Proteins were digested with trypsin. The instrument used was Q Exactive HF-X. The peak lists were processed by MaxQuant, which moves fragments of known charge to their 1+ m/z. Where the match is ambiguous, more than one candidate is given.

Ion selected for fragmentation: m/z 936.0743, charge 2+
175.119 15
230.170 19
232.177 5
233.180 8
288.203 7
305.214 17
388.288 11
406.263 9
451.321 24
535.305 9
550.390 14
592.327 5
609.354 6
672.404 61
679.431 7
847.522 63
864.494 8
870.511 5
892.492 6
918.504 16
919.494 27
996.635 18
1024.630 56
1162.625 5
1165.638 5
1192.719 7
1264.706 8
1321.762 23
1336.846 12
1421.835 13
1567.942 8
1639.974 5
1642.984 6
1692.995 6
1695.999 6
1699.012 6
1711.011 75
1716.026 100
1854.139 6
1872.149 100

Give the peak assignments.
y1: 451.32
y2: 550.39
y3: 679.43
y5: 847.52
y7: 1336.85
b1: 406.26
b2: 535.31
b3: 592.33
b4: 1024.63
b6: 1192.72
b7: 1321.76
a4: 996.64
intact tag: 305.21

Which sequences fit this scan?
#1 (tmtpro)-TEGK(tmtpro)PAEVK(tmtpro) (99%)

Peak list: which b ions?
b1, b2, b3, b4, b6 and b7.